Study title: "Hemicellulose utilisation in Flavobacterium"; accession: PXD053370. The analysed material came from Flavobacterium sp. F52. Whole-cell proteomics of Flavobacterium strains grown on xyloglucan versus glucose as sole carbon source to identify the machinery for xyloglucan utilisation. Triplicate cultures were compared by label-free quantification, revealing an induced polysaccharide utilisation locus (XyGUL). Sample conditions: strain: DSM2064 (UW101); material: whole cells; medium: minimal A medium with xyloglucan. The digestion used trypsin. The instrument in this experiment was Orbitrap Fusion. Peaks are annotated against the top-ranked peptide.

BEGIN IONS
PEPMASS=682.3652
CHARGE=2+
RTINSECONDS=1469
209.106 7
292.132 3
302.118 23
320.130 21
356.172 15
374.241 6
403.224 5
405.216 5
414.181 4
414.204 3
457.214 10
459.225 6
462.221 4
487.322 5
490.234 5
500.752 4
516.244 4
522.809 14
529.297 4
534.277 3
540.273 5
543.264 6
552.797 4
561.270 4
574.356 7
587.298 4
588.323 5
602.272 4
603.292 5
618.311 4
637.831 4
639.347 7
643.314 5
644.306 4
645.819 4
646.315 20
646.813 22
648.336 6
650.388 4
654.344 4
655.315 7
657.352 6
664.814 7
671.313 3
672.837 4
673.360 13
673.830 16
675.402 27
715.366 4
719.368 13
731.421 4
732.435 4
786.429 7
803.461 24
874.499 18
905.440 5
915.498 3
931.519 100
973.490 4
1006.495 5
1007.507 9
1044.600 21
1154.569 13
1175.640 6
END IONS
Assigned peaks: 374.241 is y3 +VQK | 487.322 is y4 +I | 574.356 is y5 +S | 675.402 is y6 +T | 803.461 is y7 +Q | 874.499 is y8 +A | 931.519 is y9 +G | 1044.600 is y10 +I | 522.809 is y10 2+ | 1175.640 is y11 +M | 588.323 is y11 2+ | 320.130 is b3 +STM | 490.234 is b5 +IG | 561.270 is b6 +A | 786.429 is y7-NH3 | 302.118 is b3-H2O | 543.264 is b6-H2O | 671.313 is b7-H2O | 292.132 is a3 | 673.360 is prec-H2O 2+
ID: STMIGAQTSIVQK (low); STMIGAQTSLVQK (low)